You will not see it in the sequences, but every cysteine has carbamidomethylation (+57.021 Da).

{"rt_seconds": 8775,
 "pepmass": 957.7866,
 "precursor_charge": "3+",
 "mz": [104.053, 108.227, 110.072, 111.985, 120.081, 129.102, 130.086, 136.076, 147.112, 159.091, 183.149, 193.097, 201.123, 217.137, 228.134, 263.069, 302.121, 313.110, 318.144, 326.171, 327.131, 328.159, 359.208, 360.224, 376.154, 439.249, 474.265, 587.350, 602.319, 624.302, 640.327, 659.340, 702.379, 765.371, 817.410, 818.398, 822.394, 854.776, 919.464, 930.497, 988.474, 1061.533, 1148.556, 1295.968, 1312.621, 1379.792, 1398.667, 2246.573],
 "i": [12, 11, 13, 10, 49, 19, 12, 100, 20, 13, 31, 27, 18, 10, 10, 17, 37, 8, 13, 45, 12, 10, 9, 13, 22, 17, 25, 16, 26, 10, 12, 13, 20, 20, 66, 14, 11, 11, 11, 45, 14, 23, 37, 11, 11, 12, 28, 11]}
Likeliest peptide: GYPIDLYYLM[Oxidation]DLSYSMLDDLNNVK
Posterior probability: 99%
Theoretical neutral mass: 2870.3394 Da; Mass error: -0.5 ppm; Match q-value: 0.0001; From protein: Integrin beta-2 (Itgb2, P11835); Neutral mass: 2870.338 Da
Peak assignments:
- 136.076: imm Y
- 817.410: y7
- 326.171: internal PID
- 930.497: y8
- 1148.556: y10
- 1398.667: y12
- 193.097: a2
- 602.319: internal PIDLY
- 474.265: y4
- 1061.533: y9
- 376.154: internal LM[Oxidation]D
- 147.112: y1
- 702.379: y6
- 129.102: y1-H2O
- 201.123: internal LS
- 263.069: internal M[Oxidation]D
- 587.350: y5
- 659.340: b6
- 360.224: y3
- 318.144: b3
- 104.053: imm M
- 130.086: y1-NH3
- 327.131: internal YY
- 822.394: b7
- 328.159: internal NNV
- 228.134: internal LN

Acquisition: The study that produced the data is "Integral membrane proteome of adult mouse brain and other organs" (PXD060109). The sample is from Mus musculus. Sample details: genotype: wild type; material: spleen; extract: integral membrane fraction (carbonate-extracted); time: adult. The digestion used trypsin.